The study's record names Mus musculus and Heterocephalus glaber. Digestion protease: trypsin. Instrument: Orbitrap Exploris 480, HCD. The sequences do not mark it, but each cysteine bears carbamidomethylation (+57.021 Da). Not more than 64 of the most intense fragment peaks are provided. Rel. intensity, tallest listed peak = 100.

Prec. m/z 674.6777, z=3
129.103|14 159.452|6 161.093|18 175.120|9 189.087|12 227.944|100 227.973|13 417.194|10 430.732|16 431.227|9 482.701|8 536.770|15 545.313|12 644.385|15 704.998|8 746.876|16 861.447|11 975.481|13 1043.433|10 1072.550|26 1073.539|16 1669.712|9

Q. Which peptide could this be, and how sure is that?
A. TSLDIKEYPDSEVQKNR (prob. 99%)

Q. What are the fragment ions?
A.
| m/z | ion |
|---|---|
| 161.093 | a(2) |
| 175.120 | y(1) |
| 189.087 | b(2) |
| 417.194 | b(4) |
| 430.732 | y(7)(2+) |
| 536.770 | y(9)(2+) |
| 545.313 | y(4) |
| 644.385 | y(5) |
| 746.876 | y(12)(2+) |
| 975.481 | y(8) |
| 1072.550 | y(9) |

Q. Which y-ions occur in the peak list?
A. y1, y4, y5, y7, y8, y9 and y12.

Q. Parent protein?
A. Thiopurine S-methyltransferase (TPMT, G5AXT8, Heterocephalus glaber), residues 6 to 22.

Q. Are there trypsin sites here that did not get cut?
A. 2; cleavage was missed after K6 and K15.

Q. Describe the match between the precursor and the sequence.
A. Since the calculated m/z is 674.6761, the error works out to +2.3 ppm.